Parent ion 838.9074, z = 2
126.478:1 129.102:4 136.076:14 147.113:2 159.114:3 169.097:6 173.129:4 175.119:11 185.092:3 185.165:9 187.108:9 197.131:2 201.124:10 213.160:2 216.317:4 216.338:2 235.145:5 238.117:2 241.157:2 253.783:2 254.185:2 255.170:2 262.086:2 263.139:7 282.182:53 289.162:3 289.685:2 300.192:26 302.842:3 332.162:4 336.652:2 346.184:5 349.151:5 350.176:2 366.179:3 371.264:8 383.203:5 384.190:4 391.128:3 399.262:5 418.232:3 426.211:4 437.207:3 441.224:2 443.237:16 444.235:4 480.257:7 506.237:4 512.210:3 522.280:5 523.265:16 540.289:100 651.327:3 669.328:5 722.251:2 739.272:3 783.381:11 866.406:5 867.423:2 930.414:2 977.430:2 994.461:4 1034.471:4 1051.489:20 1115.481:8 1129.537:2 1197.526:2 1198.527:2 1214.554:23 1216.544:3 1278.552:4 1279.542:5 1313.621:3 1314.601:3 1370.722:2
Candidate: VSLVYGQM(ox)NEPPGNR (very high, 99%)
Error: +0.9 ppm
Source protein: ATP synthase subunit beta (atpD, B4F0E7)
Position in protein: 203-217
Species: Proteus mirabilis
Neutral mass: 1675.800 Da
Ion assignments: y1 at 175.119, y2 at 289.162, y3 at 346.184, y4 at 443.237, y5 at 540.289, y6 at 669.328, y7 at 783.381, y8 at 930.414, y11 at 1278.552, b2 at 187.108, b3 at 300.192, b4 at 399.262, y4-NH3 at 426.211, y5-NH3 at 523.265, y6-H2O at 651.327, y10-CH4SO at 1051.489, y11-CH4SO at 1214.554, b2-H2O at 169.097, b3-H2O at 282.182, b12-H2O at 1313.621, b12-NH3 at 1314.601, a2 at 159.114, a4 at 371.264, int. SL-CO at 173.129, int. LV-CO at 185.165, int. SL at 201.124, int. LV at 213.160, int. VY-CO at 235.145, int. M(ox)N at 262.086, int. VY at 263.139, int. YGQ at 349.151, int. PPGN at 366.179, int. M(ox)NE at 391.128, immonium Y at 136.076

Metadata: Species listed for the study: Candida albicans and Proteus mirabilis HI4320. Peptides were produced with trypsin as the protease. Data were collected on Q Exactive HF.